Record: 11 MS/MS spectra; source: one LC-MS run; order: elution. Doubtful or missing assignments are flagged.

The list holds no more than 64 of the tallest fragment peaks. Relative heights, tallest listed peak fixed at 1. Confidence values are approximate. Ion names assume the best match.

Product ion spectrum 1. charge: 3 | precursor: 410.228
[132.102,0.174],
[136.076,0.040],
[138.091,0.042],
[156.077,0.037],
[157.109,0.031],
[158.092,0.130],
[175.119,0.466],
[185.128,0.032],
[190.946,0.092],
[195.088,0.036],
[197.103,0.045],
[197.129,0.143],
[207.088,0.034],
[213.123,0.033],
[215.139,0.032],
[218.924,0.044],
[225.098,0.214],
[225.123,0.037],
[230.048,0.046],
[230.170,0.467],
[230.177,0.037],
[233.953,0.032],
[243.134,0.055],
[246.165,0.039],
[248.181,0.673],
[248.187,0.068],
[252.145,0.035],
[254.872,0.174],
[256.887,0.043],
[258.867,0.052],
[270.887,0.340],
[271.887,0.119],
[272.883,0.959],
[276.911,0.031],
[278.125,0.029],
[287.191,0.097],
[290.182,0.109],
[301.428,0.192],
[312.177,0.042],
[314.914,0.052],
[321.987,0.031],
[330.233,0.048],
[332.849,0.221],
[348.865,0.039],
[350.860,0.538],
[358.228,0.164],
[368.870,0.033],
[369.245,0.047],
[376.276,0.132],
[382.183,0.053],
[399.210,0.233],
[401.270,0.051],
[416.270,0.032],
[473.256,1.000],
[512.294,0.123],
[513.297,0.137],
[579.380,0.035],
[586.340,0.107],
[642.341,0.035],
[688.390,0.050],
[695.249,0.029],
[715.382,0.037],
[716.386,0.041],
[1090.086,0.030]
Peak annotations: 157.109 (y_1-H2O); 158.092 (y_1-NH3); 175.119 (y_1); 230.170 (whole tag); 252.145 (y_6^3+); 287.191 (b_1); 312.177 (y_2); 330.233 (a_2); 358.228 (b_2); 382.183 (y_3-NH3); 399.210 (y_3); 473.256 (b_3); 512.294 (y_4); 513.297 (y_4 isotope); 586.340 (b_4); 715.382 (b_5); 716.386 (b_5 isotope)
Peptide call: [TMT6plex]-GADIEISHR picked at isotope +2 [0.99]

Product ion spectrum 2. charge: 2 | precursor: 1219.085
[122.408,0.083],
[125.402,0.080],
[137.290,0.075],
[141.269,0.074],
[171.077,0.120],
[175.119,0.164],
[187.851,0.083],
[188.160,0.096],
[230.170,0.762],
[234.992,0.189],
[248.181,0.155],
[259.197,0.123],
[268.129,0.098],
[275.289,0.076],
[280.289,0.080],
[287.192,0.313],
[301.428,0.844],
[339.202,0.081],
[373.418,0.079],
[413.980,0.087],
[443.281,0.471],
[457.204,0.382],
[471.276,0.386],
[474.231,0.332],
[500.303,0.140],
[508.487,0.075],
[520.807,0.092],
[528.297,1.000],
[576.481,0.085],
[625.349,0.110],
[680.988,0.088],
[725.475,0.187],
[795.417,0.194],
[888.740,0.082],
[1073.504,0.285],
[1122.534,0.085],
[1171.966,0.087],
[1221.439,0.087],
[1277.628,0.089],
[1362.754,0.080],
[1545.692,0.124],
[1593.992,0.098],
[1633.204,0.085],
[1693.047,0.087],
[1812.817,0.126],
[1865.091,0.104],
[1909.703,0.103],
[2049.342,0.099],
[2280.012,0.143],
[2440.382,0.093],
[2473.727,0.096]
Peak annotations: 171.077 (int P[Oxidation]G); 175.119 (y_1); 230.170 (whole tag); 259.197 (a_1); 268.129 (int GPP[Oxidation]); 287.192 (b_1); 443.281 (a_3); 457.204 (y_4-NH3); 471.276 (b_3); 474.231 (y_4); 500.303 (a_4); 528.297 (b_4); 625.349 (b_5); 795.417 (b_7); 1073.504 (y_10); 1277.628 (b_13); 1545.692 (y_16); 1812.817 (y_19)
Peptide call: [TMT6plex]-GP[Oxidation]AGPP[Oxidation]GPP[Oxidation]GASGSP[Oxidation]GLQGMP[Oxidation]GER [0.35] or [TMT6plex]-GP[Oxidation]AGPP[Oxidation]GPP[Oxidation]GASGSPGLQGM[Oxidation]P[Oxidation]GER [0.05]
Positional isomers that this scan does not fully resolve.

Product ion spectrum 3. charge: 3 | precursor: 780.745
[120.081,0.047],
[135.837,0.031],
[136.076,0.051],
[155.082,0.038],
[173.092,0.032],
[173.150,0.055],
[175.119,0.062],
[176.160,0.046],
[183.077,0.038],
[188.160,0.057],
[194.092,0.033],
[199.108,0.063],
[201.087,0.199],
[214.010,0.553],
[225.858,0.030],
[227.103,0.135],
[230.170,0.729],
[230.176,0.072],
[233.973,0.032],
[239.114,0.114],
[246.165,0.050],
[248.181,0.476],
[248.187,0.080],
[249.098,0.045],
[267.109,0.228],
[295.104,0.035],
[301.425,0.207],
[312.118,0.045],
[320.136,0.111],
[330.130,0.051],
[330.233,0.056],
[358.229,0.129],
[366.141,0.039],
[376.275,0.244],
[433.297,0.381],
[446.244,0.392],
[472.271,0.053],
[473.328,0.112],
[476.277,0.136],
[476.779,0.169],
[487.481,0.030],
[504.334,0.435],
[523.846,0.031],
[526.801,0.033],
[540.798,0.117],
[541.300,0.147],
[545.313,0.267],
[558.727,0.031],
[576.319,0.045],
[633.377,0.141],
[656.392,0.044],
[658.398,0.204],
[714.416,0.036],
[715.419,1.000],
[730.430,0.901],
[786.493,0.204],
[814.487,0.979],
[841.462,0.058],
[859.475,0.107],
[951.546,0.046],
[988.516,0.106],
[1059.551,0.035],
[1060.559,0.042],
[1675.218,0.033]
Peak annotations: 173.092 (int EA-CO); 183.077 (int EA-H2O); 199.108 (int EP-CO); 201.087 (int EA); 227.103 (int EP); 230.170 (whole tag); 239.114 (int HE-CO); 249.098 (int HE-H2O); 267.109 (int HE); 312.118 (int EAE-H2O); 330.130 (int EAE); 376.275 (y_1); 433.297 (y_2); 446.244 (b_2); 476.277 (b_7^2+); 476.779 (b_7^2+ isotope); 504.334 (y_3); 540.798 (b_8^2+); 541.300 (b_8^2+ isotope); 545.313 (b_3); 576.319 (b_9^2+); 633.377 (y_4); 658.398 (b_4); 715.419 (b_5); 730.430 (y_5); 786.493 (a_6); 814.487 (b_6); 841.462 (y_6-H2O); 859.475 (y_6); 951.546 (b_7); 988.516 (y_7); 1059.551 (y_8); 1060.559 (y_8 isotope)
Peptide call: [TMT6plex]-TDVLGVHEAEAEEPEAGK[TMT6plex] picked at isotope +1 [0.99]

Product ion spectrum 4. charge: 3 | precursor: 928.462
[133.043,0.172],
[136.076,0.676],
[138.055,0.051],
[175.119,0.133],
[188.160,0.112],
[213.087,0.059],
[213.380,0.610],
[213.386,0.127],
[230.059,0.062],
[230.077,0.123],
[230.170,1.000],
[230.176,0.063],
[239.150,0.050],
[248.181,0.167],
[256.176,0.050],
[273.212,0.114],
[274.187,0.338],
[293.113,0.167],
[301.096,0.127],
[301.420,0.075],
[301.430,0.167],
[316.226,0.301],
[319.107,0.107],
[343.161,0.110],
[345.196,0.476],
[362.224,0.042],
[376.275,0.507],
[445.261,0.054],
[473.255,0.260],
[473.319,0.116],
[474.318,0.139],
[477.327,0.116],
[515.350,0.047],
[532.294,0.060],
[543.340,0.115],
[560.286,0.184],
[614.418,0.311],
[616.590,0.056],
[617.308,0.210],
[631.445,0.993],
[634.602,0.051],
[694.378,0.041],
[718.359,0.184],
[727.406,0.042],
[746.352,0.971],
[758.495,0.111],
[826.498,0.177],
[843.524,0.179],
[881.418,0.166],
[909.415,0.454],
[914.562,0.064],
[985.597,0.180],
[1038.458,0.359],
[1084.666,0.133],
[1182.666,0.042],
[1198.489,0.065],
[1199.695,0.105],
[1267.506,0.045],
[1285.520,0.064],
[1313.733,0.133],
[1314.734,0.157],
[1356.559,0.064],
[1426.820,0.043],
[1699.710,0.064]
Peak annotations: 133.043 (imm. C(cam)); 136.076 (imm. Y); 213.087 (int PD); 230.077 (int ND); 230.170 (whole tag); 256.176 (int VR); 293.113 (int EY); 301.096 (int C[Carbamidomethyl]SA-H2O); 316.226 (y_3^2+); 319.107 (int C[Carbamidomethyl]SA); 343.161 (int LND); 345.196 (b_1); 376.275 (y_1); 445.261 (a_2); 473.255 (b_2); 515.350 (y_2-NH3); 532.294 (a_3); 560.286 (b_3); 614.418 (y_3-NH3); 617.308 (b_4); 631.445 (y_3); 718.359 (a_5); 746.352 (b_5); 826.498 (y_5-NH3); 843.524 (y_5); 881.418 (a_6); 909.415 (b_6); 914.562 (y_6); 985.597 (y_7); 1038.458 (b_7); 1084.666 (y_8); 1182.666 (y_9-NH3); 1198.489 (b_8); 1199.695 (y_9); 1267.506 (b_9-H2O); 1285.520 (b_9); 1313.733 (y_10); 1314.734 (y_10 isotope); 1356.559 (b_10); 1426.820 (y_11)
Peptide call: [TMT6plex]-DQSGEYEC[Carbamidomethyl]SALNDVAAPDVRK[TMT6plex] picked at isotope +1 [0.85]

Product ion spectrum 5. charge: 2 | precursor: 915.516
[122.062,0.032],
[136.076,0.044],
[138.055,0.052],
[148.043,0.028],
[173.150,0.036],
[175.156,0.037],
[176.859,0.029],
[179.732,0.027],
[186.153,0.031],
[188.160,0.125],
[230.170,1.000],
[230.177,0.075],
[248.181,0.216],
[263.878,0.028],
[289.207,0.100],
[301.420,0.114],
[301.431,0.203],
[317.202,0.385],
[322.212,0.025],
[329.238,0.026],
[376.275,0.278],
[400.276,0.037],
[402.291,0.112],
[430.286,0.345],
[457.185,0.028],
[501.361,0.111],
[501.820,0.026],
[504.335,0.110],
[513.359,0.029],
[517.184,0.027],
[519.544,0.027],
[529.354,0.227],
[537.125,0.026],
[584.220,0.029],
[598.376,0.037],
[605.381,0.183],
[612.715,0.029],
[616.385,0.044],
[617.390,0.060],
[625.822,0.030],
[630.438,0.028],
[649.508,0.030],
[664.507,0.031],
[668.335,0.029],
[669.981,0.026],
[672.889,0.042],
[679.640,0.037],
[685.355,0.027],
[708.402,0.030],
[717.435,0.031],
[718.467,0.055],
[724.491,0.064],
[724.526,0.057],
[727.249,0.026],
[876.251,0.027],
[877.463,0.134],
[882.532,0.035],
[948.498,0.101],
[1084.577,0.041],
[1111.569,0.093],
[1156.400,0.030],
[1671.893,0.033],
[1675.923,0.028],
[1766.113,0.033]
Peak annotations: 136.076 (imm. Y); 230.170 (whole tag); 289.207 (a_1); 317.202 (b_1); 376.275 (y_1); 402.291 (a_2); 430.286 (b_2); 501.361 (a_3); 504.335 (y_2); 529.354 (b_3); 598.376 (b_4-H2O); 605.381 (y_3); 616.385 (b_4); 617.390 (b_4 isotope); 717.435 (b_5); 718.467 (y_4); 877.463 (b_6); 948.498 (b_7); 1111.569 (b_8)
Peptide call: [TMT6plex]-SLVSTC[Carbamidomethyl]AYITQK[TMT6plex] picked at isotope +1 [0.99]

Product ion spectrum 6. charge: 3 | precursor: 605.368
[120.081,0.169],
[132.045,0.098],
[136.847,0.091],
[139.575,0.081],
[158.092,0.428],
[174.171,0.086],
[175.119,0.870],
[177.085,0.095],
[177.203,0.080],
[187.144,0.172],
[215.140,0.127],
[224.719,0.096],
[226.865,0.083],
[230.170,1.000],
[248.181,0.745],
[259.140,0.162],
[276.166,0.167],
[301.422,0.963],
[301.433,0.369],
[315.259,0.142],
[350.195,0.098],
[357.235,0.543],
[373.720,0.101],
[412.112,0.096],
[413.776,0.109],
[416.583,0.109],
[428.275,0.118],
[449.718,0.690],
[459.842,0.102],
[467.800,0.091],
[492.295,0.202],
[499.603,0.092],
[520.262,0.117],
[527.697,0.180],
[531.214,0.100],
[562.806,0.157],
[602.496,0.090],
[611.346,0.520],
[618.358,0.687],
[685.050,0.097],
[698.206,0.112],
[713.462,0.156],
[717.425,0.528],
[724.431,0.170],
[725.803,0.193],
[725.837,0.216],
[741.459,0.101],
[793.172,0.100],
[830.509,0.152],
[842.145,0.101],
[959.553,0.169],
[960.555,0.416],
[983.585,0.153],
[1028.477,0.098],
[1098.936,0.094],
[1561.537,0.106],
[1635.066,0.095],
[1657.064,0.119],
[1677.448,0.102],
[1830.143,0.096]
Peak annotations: 158.092 (y_1-NH3); 175.119 (y_1); 230.170 (whole tag); 259.140 (y_2-NH3); 276.166 (y_2); 492.295 (b_6^2+); 611.346 (b_3-NH3); 618.358 (y_5); 713.462 (a_4); 717.425 (y_6); 724.431 (b_4-NH3); 741.459 (b_4); 830.509 (y_7); 959.553 (y_8); 960.555 (y_8 isotope); 983.585 (b_6)
Peptide call: [TMT6plex]-RQNLLEIVTLQTR picked at isotope +1 [0.99]

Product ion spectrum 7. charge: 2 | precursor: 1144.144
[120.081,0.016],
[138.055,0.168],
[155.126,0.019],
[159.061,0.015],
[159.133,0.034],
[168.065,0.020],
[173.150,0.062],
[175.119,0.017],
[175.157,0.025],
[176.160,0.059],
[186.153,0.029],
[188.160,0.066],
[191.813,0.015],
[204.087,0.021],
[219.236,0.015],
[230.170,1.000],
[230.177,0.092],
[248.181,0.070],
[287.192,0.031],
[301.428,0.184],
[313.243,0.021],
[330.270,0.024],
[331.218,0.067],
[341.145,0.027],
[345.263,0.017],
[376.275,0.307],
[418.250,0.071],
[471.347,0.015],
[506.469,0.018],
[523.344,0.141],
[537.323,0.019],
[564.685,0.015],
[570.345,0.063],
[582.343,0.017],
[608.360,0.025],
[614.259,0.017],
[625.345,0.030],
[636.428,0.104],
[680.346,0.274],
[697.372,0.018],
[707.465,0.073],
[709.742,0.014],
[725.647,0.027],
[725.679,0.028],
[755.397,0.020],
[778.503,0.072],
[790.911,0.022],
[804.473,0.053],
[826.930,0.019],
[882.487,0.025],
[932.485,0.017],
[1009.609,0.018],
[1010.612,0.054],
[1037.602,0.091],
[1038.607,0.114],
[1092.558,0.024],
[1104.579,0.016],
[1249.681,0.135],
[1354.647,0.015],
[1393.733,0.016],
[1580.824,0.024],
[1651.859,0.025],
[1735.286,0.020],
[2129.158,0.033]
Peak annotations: 120.081 (imm. F); 230.170 (whole tag); 331.218 (b_1); 376.275 (y_1); 418.250 (b_2); 523.344 (y_2); 537.323 (a_3); 570.345 (int DK[TMT6plex]P); 625.345 (b_7^2+); 636.428 (y_3); 680.346 (b_4); 707.465 (y_4); 778.503 (y_5); 790.911 (b_10^2+); 804.473 (y_10^2+); 1009.609 (a_5); 1037.602 (b_5); 1038.607 (b_5 isotope); 1249.681 (b_7)
Peptide call: [TMT6plex]-TSFDK[TMT6plex]PDQ[Deamidated]MAALFK[TMT6plex] [0.80] or [TMT6plex]-TSFDK[TMT6plex]PDQMAALFK[TMT6plex] picked at isotope +1 [0.10]
The 1 Da shift has two readings: isotope or deamidation.

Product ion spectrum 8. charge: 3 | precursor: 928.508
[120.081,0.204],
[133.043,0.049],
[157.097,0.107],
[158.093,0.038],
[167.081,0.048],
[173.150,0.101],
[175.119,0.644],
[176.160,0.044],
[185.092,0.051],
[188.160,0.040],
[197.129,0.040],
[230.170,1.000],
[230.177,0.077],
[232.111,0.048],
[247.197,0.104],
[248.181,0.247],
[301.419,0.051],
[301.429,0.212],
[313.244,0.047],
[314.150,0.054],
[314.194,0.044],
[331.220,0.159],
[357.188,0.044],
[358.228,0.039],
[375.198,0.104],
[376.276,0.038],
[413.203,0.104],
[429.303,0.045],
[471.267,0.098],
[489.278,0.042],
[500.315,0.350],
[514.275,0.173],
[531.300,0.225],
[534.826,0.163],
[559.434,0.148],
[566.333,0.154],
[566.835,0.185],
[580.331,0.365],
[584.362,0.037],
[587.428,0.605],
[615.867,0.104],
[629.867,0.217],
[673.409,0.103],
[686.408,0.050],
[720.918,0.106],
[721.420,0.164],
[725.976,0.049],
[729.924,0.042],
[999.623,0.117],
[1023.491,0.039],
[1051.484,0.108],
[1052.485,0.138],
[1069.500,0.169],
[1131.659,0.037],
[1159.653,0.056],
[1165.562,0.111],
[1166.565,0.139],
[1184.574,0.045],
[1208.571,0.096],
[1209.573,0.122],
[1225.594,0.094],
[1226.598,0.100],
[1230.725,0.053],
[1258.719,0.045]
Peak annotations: 120.081 (imm. F); 133.043 (imm. C(cam)); 157.097 (int PS-CO); 158.093 (y_1-NH3); 167.081 (int PS-H2O); 175.119 (y_1); 185.092 (int PS); 197.129 (int PV); 230.170 (whole tag); 314.194 (y_2-NH3); 331.220 (y_2); 357.188 (int AER); 413.203 (int PVTD); 500.315 (b_5^2+); 514.275 (y_4-NH3); 531.300 (y_4); 559.434 (a_1); 580.331 (b_6^2+); 587.428 (b_1); 629.867 (b_7^2+); 686.408 (b_8^2+); 720.918 (b_9-H2O^2+); 721.420 (b_9-H2O^2+ isotope); 729.924 (b_9^2+); 999.623 (b_5); 1023.491 (y_8-H2O); 1131.659 (a_6); 1159.653 (b_6); 1208.571 (y_10-NH3); 1209.573 (y_10-NH3 isotope); 1225.594 (y_10); 1226.598 (y_10 isotope); 1230.725 (a_7); 1258.719 (b_7)
Peptide call: [TMT6plex]-K[TMT6plex]PVTDC[Carbamidomethyl]VISVPSFFTDAERR picked at isotope +1 [0.99]

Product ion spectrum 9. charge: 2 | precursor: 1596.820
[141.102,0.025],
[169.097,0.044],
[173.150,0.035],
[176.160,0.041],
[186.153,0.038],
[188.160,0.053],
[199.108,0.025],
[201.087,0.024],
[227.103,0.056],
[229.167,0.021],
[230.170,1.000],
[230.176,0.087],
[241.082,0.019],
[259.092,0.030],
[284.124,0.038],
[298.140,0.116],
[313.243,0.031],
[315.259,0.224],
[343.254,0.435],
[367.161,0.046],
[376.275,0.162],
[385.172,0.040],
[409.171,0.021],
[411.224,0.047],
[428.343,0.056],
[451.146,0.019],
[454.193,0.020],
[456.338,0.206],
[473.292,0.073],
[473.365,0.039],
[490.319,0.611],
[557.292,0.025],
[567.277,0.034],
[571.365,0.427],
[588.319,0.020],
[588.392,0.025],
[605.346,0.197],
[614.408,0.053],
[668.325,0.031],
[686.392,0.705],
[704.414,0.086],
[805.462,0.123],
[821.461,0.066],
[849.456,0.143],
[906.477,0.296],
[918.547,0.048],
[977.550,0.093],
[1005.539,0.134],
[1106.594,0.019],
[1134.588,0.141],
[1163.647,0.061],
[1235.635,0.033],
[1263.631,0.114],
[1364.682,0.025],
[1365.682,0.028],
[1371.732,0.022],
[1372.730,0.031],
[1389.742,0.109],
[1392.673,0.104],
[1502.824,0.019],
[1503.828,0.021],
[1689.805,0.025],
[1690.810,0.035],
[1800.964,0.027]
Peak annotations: 141.102 (int PA-CO); 169.097 (int PA); 199.108 (int EP-CO); 201.087 (int AE); 227.103 (int EP); 230.170 (whole tag); 241.082 (int EE-H2O); 259.092 (int EE); 284.124 (int PEG); 298.140 (int EPA); 315.259 (a_1); 343.254 (b_1); 376.275 (y_1); 385.172 (int PEGT); 411.224 (int PAEL); 428.343 (a_2); 451.146 (int DDYG); 456.338 (b_2); 473.292 (y_2-NH3); 490.319 (y_2); 571.365 (b_3); 588.319 (y_3-NH3); 605.346 (y_3); 686.392 (b_4); 704.414 (y_4); 805.462 (y_5); 821.461 (a_5); 849.456 (b_5); 906.477 (b_6); 918.547 (y_6); 977.550 (a_7); 1005.539 (b_7); 1106.594 (a_8); 1134.588 (b_8); 1163.647 (y_9); 1235.635 (a_9); 1263.631 (b_9); 1364.682 (a_10); 1365.682 (a_10 isotope); 1371.732 (y_11-H2O); 1372.730 (y_11-H2O isotope); 1389.742 (y_11); 1392.673 (b_10); 1502.824 (y_12); 1503.828 (y_12 isotope); 1689.805 (b_13); 1690.810 (b_13 isotope)
Peptide call: [TMT6plex]-LIDDYGVEEEPAELPEGTSLTVDNK[TMT6plex] picked at isotope +1 [0.99]

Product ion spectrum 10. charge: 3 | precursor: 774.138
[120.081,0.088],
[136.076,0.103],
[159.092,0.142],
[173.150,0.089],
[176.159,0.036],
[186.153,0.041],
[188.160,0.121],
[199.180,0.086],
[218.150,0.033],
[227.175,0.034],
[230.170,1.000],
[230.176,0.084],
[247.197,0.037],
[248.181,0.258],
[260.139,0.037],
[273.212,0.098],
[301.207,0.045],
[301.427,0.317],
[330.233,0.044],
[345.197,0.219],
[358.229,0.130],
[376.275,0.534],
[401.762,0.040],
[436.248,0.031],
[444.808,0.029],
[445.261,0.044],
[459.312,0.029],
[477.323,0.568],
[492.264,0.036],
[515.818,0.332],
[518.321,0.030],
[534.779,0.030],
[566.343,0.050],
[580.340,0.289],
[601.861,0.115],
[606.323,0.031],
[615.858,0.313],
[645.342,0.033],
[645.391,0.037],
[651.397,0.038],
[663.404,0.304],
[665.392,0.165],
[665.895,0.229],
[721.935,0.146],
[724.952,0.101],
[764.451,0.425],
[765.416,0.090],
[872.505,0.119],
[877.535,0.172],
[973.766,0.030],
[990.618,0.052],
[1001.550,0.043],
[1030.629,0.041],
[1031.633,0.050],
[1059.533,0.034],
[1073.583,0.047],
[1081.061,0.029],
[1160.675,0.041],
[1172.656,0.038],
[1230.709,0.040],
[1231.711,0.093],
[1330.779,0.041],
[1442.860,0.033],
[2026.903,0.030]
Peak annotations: 159.092 (imm. W); 199.180 (int LI-CO); 227.175 (int LI); 230.170 (whole tag); 330.233 (a_1); 358.229 (b_1); 376.275 (y_1); 401.762 (b_3^2+); 445.261 (b_2); 459.312 (y_2-H2O); 477.323 (y_2); 515.818 (b_5^2+); 580.340 (b_6^2+); 615.858 (b_7^2+); 645.391 (y_9^2+); 663.404 (y_3); 665.392 (b_8^2+); 665.895 (b_8^2+ isotope); 721.935 (b_9^2+); 764.451 (y_4); 877.535 (y_5); 990.618 (y_6); 1030.629 (b_5); 1031.633 (b_5 isotope); 1230.709 (b_7); 1231.711 (b_7 isotope); 1442.860 (b_9)
Peptide call: [TMT6plex]-QSK[TMT6plex]IDEAVLITWTK[TMT6plex] picked at isotope +1 [0.99]

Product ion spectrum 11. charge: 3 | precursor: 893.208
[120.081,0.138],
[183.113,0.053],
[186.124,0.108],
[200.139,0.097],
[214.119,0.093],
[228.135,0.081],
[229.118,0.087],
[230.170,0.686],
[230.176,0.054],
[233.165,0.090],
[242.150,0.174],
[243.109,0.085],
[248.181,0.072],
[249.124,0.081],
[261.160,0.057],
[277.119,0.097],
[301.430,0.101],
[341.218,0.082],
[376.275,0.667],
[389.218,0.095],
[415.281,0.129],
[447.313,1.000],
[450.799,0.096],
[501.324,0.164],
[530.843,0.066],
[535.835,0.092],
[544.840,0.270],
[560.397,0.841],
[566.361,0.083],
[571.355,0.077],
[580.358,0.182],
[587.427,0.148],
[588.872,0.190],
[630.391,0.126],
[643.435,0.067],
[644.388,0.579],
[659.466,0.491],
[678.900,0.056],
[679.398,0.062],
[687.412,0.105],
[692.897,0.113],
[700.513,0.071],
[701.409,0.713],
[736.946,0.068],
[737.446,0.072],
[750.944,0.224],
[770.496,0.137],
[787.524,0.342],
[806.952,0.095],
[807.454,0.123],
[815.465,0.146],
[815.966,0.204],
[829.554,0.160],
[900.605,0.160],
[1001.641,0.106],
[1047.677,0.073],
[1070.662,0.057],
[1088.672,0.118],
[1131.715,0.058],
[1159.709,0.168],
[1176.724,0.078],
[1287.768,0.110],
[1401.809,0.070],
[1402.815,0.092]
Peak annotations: 120.081 (imm. F); 186.124 (int NV-CO); 200.139 (int QV-CO); 214.119 (int NV); 228.135 (int QV); 229.118 (int VE); 230.170 (whole tag); 233.165 (int FL-CO); 242.150 (int LQ); 243.109 (int QN); 249.124 (int EF-CO); 261.160 (int FL); 277.119 (int EF); 341.218 (int LQV); 376.275 (y_1); 389.218 (int FLQ); 415.281 (b_3^2+); 447.313 (y_2); 450.799 (b_4^2+); 501.324 (b_5^2+); 535.835 (b_6-H2O^2+); 544.840 (b_6^2+); 560.397 (y_3); 571.355 (b_7-H2O^2+); 580.358 (b_7^2+); 587.427 (b_1); 644.388 (b_8^2+); 659.466 (y_4); 692.897 (b_9-NH3^2+); 700.513 (b_2); 701.409 (b_9^2+); 750.944 (b_10^2+); 770.496 (y_5-NH3); 787.524 (y_5); 806.952 (b_11-NH3^2+); 807.454 (b_11-NH3^2+ isotope); 815.465 (b_11^2+); 815.966 (b_11^2+ isotope); 829.554 (b_3); 1001.641 (b_5); 1047.677 (y_7); 1070.662 (b_6-H2O); 1088.672 (b_6); 1131.715 (a_7); 1159.709 (b_7); 1176.724 (y_8); 1287.768 (b_8); 1401.809 (b_9); 1402.815 (b_9 isotope)
Peptide call: [TMT6plex]-K[TMT6plex]LEATSAQNVEFLQVIAK[TMT6plex] picked at isotope +1 [0.99]

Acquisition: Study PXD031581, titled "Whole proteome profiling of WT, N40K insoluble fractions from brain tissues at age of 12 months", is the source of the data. The sample analysed here came from Mus musculus. The sample: run type: fraction series; material: hippocampus; time: 12 months of age; extract: RIPA-insoluble fraction (8 M urea, 2% SDS); tmt mix: wild type and N40K transgenic; fraction: 25. The digest was prepared with trypsin. The spectra come from Q Exactive HF, and fragmentation was by HCD.